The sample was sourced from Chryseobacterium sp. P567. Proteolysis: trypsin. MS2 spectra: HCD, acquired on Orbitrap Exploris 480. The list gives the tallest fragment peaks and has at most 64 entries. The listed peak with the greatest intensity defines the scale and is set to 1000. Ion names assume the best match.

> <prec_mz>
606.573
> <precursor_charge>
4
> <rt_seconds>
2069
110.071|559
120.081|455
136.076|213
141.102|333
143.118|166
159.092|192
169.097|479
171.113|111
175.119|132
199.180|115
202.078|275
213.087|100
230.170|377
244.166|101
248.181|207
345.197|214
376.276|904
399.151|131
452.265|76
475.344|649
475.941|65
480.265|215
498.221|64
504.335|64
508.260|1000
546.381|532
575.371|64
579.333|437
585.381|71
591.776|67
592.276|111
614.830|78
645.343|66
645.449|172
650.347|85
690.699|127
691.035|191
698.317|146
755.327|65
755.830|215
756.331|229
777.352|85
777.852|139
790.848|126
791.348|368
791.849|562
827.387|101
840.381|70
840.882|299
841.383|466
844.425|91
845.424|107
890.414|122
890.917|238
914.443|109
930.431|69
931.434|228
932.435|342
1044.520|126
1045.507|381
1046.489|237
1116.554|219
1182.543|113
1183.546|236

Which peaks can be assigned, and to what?
y_1 376.276
y_2 475.344
y_3 546.381
y_4 645.449
b_6 914.443
b_8 1182.543
b_8^2 591.776
b_11^2 755.327
b_12^2 790.848
b_13^2 840.381
int. PDN[Deamidated]A 399.151
int. PDN[Deamidated]AV 498.221
imm. H 110.071
imm. F 120.081
imm. Y 136.076
whole tag 230.170

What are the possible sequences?
[TMT6plex]-TEGYSFMHPDN[Deamidated]AVVVAVK[TMT6plex]
Confidence in the match: very likely